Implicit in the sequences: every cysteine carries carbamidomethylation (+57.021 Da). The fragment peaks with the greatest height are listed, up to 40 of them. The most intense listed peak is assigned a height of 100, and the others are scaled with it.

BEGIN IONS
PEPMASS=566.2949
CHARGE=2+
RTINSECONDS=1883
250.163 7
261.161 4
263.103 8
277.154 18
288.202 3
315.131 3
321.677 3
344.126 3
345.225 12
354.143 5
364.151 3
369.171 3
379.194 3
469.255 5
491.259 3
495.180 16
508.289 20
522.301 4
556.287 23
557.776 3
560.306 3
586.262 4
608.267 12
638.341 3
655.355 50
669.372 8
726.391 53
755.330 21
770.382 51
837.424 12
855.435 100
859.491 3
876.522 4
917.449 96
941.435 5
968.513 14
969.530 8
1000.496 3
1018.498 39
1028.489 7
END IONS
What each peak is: {"469.255": "y3", "556.287": "y4", "669.372": "y5", "726.391": "y6", "855.435": "y7", "968.513": "y8", "277.154": "b2", "837.424": "y7-18", "557.776": "prec-17^2"}
Suggested sequence: YLEGLSFFR
ID confidence: 0.99
PTMs: none | Molecular formula: C55H78N12O14 | Theoretical neutral mass: 1130.5760 Da | Error: -0.7 ppm | Bond coverage: 6 of 8 | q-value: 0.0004 | Source protein: Uncharacterized protein (Q846S6) | Order not fixed by the main ion series: F7-R9
Likely also present: LTFDFYGIR, charge 2, m/z 566.29; its peaks: y2 288.202, y3 345.225, y4 508.289, y5 655.355, y6 770.382, y7 917.449, y8 1018.498

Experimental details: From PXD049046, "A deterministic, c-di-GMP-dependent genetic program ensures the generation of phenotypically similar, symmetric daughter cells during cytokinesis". The origin of the sample is Myxococcus xanthus. Sample details: material: cells; treatment: biotin 100 µM and cephalexin 35 µg/ml; time: 4 h; medium: 1% CTT liquid medium; extract: streptavidin enrichment of biotinylated proteins, on-bead tryptic digest. Enzyme used for proteolysis: trypsin. Acquired on Orbitrap Exploris 480 with HCD.